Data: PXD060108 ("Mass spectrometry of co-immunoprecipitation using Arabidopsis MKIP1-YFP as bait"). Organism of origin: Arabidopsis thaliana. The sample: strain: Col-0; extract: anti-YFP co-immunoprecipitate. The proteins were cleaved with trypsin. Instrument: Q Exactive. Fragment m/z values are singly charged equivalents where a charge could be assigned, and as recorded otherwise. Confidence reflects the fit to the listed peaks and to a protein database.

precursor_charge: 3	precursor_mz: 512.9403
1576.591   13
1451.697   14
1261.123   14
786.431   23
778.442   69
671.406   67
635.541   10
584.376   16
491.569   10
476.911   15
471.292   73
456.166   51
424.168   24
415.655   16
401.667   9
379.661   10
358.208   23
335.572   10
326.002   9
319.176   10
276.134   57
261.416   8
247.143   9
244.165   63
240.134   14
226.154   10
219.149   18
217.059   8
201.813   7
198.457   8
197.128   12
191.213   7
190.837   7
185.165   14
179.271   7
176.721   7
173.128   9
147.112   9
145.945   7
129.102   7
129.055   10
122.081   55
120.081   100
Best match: QKFFEADSLLNPK
Probability: 99%
Mods: none; Theoretical neutral mass: 1535.7984 Da; Mass error: +0.4 ppm; Matched intensity: 43%; Bond coverage: 7 of 12; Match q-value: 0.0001; Protein match: Protein TIC 214 (TIC214, P56785); Protein positions: 1274-1286
Identified fragments:
120.08	b2-H2O++
129.10	y1-H2O
147.11	y1
226.15	y2-H2O
240.13	b2-NH3
244.17	y2
358.21	y3
471.29	y4
584.38	y5
671.41	y6
786.43	y7